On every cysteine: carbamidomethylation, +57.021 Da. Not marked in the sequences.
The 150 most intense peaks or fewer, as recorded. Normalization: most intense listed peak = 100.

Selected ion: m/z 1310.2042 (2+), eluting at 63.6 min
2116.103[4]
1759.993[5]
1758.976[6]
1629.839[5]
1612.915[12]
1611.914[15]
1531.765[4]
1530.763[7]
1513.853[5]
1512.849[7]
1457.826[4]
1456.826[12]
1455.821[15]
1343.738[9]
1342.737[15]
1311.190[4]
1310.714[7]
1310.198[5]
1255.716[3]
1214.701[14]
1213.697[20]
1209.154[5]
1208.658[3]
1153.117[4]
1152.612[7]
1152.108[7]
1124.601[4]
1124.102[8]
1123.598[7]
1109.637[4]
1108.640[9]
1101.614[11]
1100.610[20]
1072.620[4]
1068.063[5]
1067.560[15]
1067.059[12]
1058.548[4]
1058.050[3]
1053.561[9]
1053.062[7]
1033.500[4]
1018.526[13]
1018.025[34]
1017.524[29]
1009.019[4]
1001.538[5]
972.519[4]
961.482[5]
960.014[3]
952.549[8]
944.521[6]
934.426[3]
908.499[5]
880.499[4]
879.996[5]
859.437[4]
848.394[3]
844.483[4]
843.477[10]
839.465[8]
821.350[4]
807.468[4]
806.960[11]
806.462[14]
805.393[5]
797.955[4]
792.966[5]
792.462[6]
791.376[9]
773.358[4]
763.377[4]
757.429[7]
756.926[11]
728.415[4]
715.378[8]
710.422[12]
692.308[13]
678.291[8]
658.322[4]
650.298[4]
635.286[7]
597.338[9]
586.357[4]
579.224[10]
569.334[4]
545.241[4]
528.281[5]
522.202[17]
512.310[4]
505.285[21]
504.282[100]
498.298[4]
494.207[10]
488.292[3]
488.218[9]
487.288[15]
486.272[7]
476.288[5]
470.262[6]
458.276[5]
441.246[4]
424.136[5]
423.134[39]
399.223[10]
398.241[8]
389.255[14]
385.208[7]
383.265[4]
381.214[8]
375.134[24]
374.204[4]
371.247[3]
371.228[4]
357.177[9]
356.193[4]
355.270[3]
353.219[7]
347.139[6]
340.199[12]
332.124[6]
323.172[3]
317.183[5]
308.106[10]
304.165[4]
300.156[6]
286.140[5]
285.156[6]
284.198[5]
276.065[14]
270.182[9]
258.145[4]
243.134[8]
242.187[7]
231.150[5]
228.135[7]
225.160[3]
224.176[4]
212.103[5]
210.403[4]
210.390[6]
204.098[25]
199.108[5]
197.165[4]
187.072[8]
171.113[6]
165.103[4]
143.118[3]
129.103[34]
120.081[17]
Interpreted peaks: y2 204.098; y3 317.183; y4 374.204; y5 487.288; y6 586.357; y20 2116.103; b2 242.187; b3 389.255; b4 504.282; b6 715.378; b7 843.477; b8 944.521; b9 1001.538; b10 1100.610; b11 1213.697; b12 1342.737; b13 1455.821; b13^2 728.415; b14 1512.849; b14^2 756.926; b15 1611.914; b15^2 806.462; b16 1758.976; b16^2 879.996; b17^2 960.014; b18^2 1017.524; b19^2 1067.059; b20^2 1123.598; b21^2 1152.108; b22^2 1208.658; y2-17 187.072; y3-17 300.156; y4-18 356.193; y4-17 357.177; y5-17 470.262; y6-17 569.334; b2-18 224.176; b2-17 225.160; b3-18 371.247; b4-18 486.272; b18-17^2 1009.019; b19-18^2 1058.050; a4 476.288; a10 1072.620; parent^2 1310.198; int(LG-28) 143.118; int(LG) 171.113; int(PN) 212.103; int(LN) 228.135; int(IE) 243.134; int(TGV) 258.145; int(GVI) 270.182; int(CD) 276.065; int(LGL) 284.198; int(GLN) 285.156; int(GVF) 304.165; int(FC) 308.106; int(PNK) 340.199; int(TGVI) 371.228; int(CDV) 375.134; int(VLGL) 383.265; int(DVLG) 385.208; int(LGLN) 398.241; int(GVIE) 399.223; int(FCD) 423.134; int(PNKT) 441.246; int(CDVL) 488.218; int(VFCD) 522.202; int(PNKTGV) 597.338; imm. F 120.081; int(FCD) iso1 424.136; y5 iso1 488.292; b4 iso1 505.285; b14^2 iso1 757.429; b15^2 iso1 806.960; b15^2 iso2 807.468; b7 iso1 844.483; b16^2 iso1 880.499; b18^2 iso1 1018.025; b18^2 iso2 1018.526; b19-18^2 iso1 1058.548; b19^2 iso1 1067.560; b19^2 iso2 1068.063; b10 iso1 1101.614; b20^2 iso1 1124.102; b20^2 iso2 1124.601; b21^2 iso1 1152.612; b21^2 iso2 1153.117; b22^2 iso1 1209.154; b11 iso1 1214.701; b12 iso1 1343.738; b13 iso1 1456.826; b13 iso2 1457.826; b14 iso1 1513.853; b15 iso1 1612.915; b16 iso1 1759.993
Candidate sequences:
1) KLFDPNKTGVIELGVFCDVLGLNA: near certain
PTMs: only the fixed ones
Calculated mass: 2618.3778 Da
Precursor error: +6.1 ppm
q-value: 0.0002
Stretches of unproven order: K1-L2, P5-N6, N23-A24

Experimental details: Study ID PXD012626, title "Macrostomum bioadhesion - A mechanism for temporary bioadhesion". This one is from Macrostomum lignano. Recorded for this sample: strain: DV1; material: tail tissue; extract: deglycosylated. Enzymatic digestion was performed using Lys-N. Which instrument and fragmentation? Q Exactive and HCD.